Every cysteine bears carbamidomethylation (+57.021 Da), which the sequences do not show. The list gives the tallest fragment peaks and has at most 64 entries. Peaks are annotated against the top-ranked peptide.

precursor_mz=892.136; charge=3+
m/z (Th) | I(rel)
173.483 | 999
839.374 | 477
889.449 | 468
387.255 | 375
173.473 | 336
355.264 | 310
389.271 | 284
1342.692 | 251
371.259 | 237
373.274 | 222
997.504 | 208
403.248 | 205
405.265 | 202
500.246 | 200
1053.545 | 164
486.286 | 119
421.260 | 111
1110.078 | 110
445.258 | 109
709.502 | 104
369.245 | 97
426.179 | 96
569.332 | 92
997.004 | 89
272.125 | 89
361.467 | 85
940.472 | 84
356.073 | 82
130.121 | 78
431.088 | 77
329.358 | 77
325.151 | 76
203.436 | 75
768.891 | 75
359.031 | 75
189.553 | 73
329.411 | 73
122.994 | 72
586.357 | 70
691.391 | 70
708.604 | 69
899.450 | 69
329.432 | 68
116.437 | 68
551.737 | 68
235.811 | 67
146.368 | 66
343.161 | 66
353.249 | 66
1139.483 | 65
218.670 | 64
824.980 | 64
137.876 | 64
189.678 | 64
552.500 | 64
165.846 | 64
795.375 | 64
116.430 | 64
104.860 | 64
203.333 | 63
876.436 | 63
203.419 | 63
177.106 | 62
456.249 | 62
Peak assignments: 272.13 = b3, 325.15 = b4-18, 343.16 = b4, 456.25 = b5, 569.33 = b6, 768.89 = y15(2+), 997.00 = y19(2+), 997.50 = y19(2+) isotope, 1053.55 = y20(2+), 1110.08 = y21(2+), 1342.69 = y13
Peptide: EAAAILLIEVDGHPAQVEDDAATVVK (probable, 90%)
Mods: none
Formula: C117H192N30O41
Cleavages seen: 7 of 25
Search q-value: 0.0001
Protein match: Glycolate oxidase, subunit GlcD (glcD, Q726S9)
Stretches of unproven order: E1-A3, I8-D11, G12-H13, P14-K26

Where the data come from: The specimen is from Nitratidesulfovibrio vulgaris str. Hildenborough. Sample conditions: strain: Hildenborough DSM 644; material: whole cell pellet; treatment: no sulfamethoxazole; dose: 0 µM; medium: hydrogen, acetate, sulfate; time: day 31, late stationary phase; extract: tryptic digest of crude extract. For digestion, trypsin was used. Spectra were acquired by HCD fragmentation; the instrument was Orbitrap Fusion.